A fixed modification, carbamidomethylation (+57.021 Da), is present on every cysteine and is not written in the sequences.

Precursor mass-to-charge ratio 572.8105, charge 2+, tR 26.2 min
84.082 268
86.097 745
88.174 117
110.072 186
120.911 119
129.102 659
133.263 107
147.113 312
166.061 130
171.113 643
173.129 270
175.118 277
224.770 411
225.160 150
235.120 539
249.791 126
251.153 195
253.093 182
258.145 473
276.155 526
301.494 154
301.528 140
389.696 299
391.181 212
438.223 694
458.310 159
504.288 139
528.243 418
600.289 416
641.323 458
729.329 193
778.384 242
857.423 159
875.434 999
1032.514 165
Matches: {"IGVPHLHDEK": "99%"}
Mods: none | Calculated monoisotopic mass: 1143.6037 Da | Error: +2.4 ppm | Bond coverage: 8 of 9 | Precursor neutral mass: 1143.606 Da | Residues whose order the peaks leave open: I1-G2
Fragment annotation: 84.082 = immonium K-NH3 | 86.097 = immonium L/I | 110.072 = immonium H | 129.102 = y1-H2O | 147.113 = y1 | 171.113 = b2 | 235.120 = int(PH) | 253.093 = int(HD) | 258.145 = y2-H2O | 276.155 = y2 | 389.696 = y6²⁺ | 391.181 = y3 | 438.223 = y7²⁺ | 504.288 = b5 | 528.243 = y4 | 600.289 = int(PHLHD) | 641.323 = y5 | 729.329 = int(PHLHDE) | 778.384 = y6 | 857.423 = y7-H2O | 875.434 = y7

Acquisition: The biological material was derived from Streptomyces peucetius subsp. caesius. Proteolysis was carried out with trypsin. Instrument: Q Exactive HF (fragmentation by HCD).